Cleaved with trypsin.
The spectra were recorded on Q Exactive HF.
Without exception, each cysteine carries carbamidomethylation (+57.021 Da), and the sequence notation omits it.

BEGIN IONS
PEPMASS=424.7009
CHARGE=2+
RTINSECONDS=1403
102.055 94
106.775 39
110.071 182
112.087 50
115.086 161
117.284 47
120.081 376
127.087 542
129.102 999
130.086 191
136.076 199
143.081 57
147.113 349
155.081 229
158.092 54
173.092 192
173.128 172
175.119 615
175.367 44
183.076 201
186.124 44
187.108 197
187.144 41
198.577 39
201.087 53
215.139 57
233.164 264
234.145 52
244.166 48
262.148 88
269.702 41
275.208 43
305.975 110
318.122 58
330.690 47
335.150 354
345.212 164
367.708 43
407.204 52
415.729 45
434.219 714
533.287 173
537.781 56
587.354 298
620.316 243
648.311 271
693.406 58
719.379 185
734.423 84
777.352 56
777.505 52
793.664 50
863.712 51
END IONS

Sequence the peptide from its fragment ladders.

The neutral mass calculated from the precursor m/z 424.7009 and charge 2+ is 847.387 Da.

y-ion series, C-terminus onward, starting at 19.018 (water plus a proton):
y1 175.119: +156.101 = R
y2 335.150: +160.031 = C(+57.02)
y3 434.219: +99.069 = V
y4 533.287: +99.068 = V
y5 648.311: +115.024 = D
Beyond the last y ion, up to the whole peptide (MH+): 200.08 = a gap that may be A + E (this step gives no order)

Reading, N- to C-terminus: <gap 200.08>DVVCR (unresolved stretches are given as masses).

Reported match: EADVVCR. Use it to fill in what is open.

- EA: calculated 200.080, observed 200.08
Calculated mass 847.386 Da; observed 847.387 Da.

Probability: 0.99
Fragment matches: 102.06 a1, 112.09 immonium R-NH3, 158.09 y1-NH3, 173.09 a2, 175.12 y1, 183.08 b2-H2O, 201.09 b2, 318.12 y2-NH3, 335.15 y2, 434.22 y3, 533.29 y4, 648.31 y5